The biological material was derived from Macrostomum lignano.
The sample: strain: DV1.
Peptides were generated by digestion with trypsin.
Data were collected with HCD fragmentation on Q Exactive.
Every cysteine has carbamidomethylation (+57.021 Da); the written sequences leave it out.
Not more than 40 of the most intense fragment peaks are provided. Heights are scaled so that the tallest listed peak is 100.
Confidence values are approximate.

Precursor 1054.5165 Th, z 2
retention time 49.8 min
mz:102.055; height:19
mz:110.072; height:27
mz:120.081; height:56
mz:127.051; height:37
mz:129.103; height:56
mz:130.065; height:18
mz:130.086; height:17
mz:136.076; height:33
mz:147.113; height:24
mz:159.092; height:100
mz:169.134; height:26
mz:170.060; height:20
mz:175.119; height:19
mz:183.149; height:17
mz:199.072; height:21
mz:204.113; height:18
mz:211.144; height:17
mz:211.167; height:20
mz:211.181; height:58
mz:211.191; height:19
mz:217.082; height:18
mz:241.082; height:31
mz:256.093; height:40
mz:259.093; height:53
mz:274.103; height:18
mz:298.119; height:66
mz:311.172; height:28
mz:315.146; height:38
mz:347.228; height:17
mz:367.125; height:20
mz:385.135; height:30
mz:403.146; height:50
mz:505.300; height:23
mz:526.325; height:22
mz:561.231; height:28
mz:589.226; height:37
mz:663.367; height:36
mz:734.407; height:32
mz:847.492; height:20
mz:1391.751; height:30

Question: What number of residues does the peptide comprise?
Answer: The peptide has 20 residues.

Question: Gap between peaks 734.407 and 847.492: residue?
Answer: Subtraction gives 113.085, which matches the residue mass of leucine or isoleucine (L/I) (113.084).

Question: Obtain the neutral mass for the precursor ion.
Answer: Neutral mass: 2107.018 Da; formula: (m/z − 1.00728) × 2.

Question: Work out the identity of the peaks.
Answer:
147.113 → y1 +K
347.228 → y3 +TV
505.300 → y5 +SA
663.367 → y7 +GT
734.407 → y8 +A
847.492 → y9 +L
1391.751 → y14
274.103 → b3 +GSE
403.146 → b4 +E
589.226 → b5 +W
129.103 → y1-H2O
130.086 → y1-NH3
127.051 → b2-H2O
256.093 → b3-H2O
385.135 → b4-H2O
561.231 → a5
199.072 → SE-H2O internal
217.082 → SE internal
241.082 → EE-H2O internal
259.093 → EE internal
311.172 → PVN internal
315.146 → WQ internal
102.055 → imm E
120.081 → imm F
159.092 → imm W

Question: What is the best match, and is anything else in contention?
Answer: GSEEWQPVNSFLAGTSATVK (0.99)

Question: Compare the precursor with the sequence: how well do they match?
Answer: The calculated m/z is 1054.5184, so the error is -1.8 ppm.

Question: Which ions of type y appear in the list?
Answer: y1, y3, y5, y7, y8, y9 and y14.

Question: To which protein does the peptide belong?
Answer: non-specific serine/threonine protein kinase (BOX15_Mlig034205g2, A0A267F857), residues 1570 to 1589; it is shared, with other genes numbering 2.

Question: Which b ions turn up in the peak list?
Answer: b3, b4 and b5.